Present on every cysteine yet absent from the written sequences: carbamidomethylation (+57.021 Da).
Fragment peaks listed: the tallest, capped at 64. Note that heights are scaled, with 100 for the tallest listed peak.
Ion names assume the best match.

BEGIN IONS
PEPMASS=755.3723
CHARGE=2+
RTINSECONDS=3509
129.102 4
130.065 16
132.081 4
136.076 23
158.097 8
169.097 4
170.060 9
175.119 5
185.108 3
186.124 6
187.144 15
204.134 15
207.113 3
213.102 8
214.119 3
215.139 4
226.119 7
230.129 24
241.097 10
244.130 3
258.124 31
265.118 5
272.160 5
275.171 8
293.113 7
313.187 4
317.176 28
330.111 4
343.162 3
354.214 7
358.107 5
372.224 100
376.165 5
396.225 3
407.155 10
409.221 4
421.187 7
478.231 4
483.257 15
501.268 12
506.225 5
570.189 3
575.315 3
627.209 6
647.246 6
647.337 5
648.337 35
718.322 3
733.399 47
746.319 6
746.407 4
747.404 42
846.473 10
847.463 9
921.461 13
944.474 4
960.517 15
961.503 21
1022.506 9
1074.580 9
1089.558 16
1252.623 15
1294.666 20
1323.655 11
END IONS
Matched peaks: 372.224 y4 | 747.404 y7 | 648.337 y6 | 258.124 b2 | 230.129 a2 | 136.076 immonium Y | 1089.558 y10 | 483.257 y5-H2O | 960.517 y9 | 1252.623 y11 | 204.134 y2 | 501.268 y5 | 1323.655 y12 | 407.155 internal YEN | 846.473 y8 | 275.171 y3 | 293.113 internal YE | 226.119 internal PAG | 354.214 y4-H2O | 421.187 b3 | 746.319 b6-NH3 | 186.124 y2-H2O | 647.246 b5-NH3 | 265.118 internal YE-CO | 506.225 internal YENV | 169.097 internal PA | 129.102 y1-H2O | 313.187 internal NVV | 343.162 internal ENV | 214.119 internal NV
Call: WAYENVVFEPAGK (prob. 99%)
Modifications: none | Chemical formula: C72H100N16O20 | Monoisotopic mass: 1508.7300 Da | Backbone bonds with an ion: 11 of 12 | Protein match: Lysine--tRNA ligase (lysS, A0AAE6IV12) | Residues: 234-246 | Neutral mass: 1508.730 Da | Order not shown by the fragments: G12-K13

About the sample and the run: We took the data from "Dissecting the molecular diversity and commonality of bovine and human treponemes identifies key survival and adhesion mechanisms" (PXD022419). Experimental condition: organism: Treponema phagedenis; material: cell pellet. The protease here was trypsin. Which instrument? Q Exactive.